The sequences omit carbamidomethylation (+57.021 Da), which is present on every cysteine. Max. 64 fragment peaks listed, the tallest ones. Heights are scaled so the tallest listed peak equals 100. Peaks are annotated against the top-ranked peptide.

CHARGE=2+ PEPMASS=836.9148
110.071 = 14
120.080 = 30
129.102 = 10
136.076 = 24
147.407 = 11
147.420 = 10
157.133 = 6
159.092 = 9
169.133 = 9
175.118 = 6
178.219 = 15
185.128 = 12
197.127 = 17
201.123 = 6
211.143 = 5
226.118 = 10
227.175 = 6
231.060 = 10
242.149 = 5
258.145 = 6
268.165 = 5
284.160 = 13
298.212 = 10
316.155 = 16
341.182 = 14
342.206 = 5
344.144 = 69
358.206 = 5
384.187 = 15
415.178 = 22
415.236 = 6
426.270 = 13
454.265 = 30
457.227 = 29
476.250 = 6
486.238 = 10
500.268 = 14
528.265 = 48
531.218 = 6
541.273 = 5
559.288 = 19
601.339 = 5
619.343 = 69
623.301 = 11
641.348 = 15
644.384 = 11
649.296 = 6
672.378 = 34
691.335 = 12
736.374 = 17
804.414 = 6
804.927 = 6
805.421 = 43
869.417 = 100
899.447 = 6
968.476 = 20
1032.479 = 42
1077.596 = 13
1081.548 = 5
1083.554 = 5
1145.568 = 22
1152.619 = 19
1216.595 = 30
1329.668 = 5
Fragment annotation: y3 +HLD (384.19), y4 +M(+15.99) (531.22), y7 +PQL (869.42), y8 +Y (1032.48), y9 +L (1145.57), y10 +A (1216.60), y11 +I (1329.67), b2 +DD (231.06), b3 +I (344.14), b4 +I (457.23), b5 +A (528.27), b6 +L (641.35), b7 +Y (804.41), y7-CH4SO (805.42), y8-CH4SO (968.48), a5 (500.27), internal IA-CO (157.13), internal IA (185.13), internal PQ (226.12), internal II (227.18), internal QL (242.15), internal IIA (298.21), internal DII (342.21), internal PQLM(+15.99) (486.24), internal PQLM(+15.99)H (623.30), internal PQLM(+15.99)HL (736.37), imm. H (110.07), imm. Y (136.08)
Plausible peptides:
- DDIIALYPQLM(+15.99)HLD: 99%
Calculated monoisotopic mass: 1671.8178 Da; Measured neutral mass: 1671.815 Da; Cleavage: one end was not made by the enzyme; Stretches of unproven order: P8-L10, H12-D14

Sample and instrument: Experimental condition: run type: standard; material: synthetic tryptic peptide pool. Peptides were fragmented with HCD and the spectra were recorded on Orbitrap Fusion ETD. No biological sample was used; the peptides were synthesised.